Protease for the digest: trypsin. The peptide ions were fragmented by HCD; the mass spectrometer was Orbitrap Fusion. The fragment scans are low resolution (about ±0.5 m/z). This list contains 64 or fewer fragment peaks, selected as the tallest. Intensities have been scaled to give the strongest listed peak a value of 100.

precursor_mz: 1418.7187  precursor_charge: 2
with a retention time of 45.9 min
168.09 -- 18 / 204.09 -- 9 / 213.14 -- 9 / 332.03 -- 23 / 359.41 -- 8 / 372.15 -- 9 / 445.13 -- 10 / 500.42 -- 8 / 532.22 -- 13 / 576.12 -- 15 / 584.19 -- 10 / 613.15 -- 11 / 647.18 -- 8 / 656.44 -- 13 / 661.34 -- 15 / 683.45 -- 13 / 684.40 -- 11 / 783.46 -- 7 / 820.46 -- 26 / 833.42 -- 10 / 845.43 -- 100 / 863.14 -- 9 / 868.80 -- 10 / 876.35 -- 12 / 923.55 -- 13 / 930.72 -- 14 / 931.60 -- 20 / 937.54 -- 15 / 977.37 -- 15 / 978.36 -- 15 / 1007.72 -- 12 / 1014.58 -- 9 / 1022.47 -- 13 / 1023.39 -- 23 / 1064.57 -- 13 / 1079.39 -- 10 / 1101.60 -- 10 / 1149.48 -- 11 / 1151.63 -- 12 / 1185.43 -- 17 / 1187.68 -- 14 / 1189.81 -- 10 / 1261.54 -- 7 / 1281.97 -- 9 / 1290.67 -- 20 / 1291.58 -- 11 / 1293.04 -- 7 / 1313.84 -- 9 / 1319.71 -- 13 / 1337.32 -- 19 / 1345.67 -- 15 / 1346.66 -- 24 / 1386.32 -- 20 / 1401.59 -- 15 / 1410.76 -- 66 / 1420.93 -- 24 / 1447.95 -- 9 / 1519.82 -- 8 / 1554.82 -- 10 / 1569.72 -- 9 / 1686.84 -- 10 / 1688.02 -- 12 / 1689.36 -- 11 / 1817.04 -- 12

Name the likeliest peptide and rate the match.
VKQVDLHSDQPAAEELVTSEQSLGQK (very strong, 99%)

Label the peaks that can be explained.
mz,ion
332.03,y3+
445.13,y4+
532.22,y5+
683.45,b6+
820.46,b7+
876.35,y8+
977.37,y9+
1022.47,b9+
1189.81,y11+
1290.67,a12+
1345.67,b25++
1686.84,y16+
1688.02,y16+ isotope

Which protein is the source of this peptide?
DNA replication licensing factor mcm4-A (mcm4-a, Q5XK83), residues 119 to 144 (shared; other genes: 2).